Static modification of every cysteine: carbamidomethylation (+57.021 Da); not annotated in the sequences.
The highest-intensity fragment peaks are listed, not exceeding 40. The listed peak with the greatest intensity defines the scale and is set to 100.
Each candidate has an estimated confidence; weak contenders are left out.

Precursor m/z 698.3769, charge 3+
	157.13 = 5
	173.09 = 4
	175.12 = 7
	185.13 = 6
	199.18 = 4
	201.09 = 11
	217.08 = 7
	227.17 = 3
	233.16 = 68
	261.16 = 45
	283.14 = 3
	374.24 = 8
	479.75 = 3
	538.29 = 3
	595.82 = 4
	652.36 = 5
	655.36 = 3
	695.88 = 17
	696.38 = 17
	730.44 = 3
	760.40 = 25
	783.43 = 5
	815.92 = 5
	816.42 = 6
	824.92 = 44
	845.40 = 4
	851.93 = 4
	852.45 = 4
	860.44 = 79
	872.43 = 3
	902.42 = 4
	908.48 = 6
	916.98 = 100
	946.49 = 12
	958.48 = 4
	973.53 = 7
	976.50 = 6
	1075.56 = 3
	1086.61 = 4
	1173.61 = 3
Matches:
#1 FLLAEESLNIYQNLNRR (99%)
PTMs: none; Formula: C93H149N27O28; Calculated monoisotopic mass: 2092.1065 Da; Precursor mass error: +1.1 ppm; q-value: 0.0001; Protein match: Rod cGMP-specific 3',5'-cyclic phosphodiesterase subunit beta (Pde6b, P23440); Precursor neutral mass: 2092.109 Da
Annotation: 175.12 -> y(1); 595.82 -> y(9)++; 652.36 -> y(10)++; 695.88 -> y(11)++; 760.40 -> y(12)++; 824.92 -> y(13)++; 860.44 -> y(14)++; 916.98 -> y(15)++; 973.53 -> y(16)++; 261.16 -> b(2); 374.24 -> b(3); 655.36 -> y(5)-NH3; 783.43 -> y(6)-NH3; 946.49 -> y(7)-NH3; 1173.61 -> y(9)-NH3; 815.92 -> y(13)-H2O++; 816.42 -> y(13)-NH3++; 851.93 -> y(14)-NH3++; 908.48 -> y(15)-NH3++; 233.16 -> a(2); 157.13 -> int(LA-CO); 173.09 -> int(AE-CO); 185.13 -> int(LA); 199.18 -> int(LL-CO); 201.09 -> int(AE); 217.08 -> int(ES); 227.17 -> int(LL); 696.38 -> y(11)++ isotope

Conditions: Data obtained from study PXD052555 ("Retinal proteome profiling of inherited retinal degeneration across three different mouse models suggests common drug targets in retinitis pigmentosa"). The sample analysed here came from Mus musculus. Sample conditions: material: retina; genotype: wild type; health: healthy; time: postnatal day 38; setting: dark rearing to postnatal day 28, then cyclic light rearing for 9 days; sex: female. Digest: trypsin. Spectra were recorded on Q Exactive using HCD fragmentation.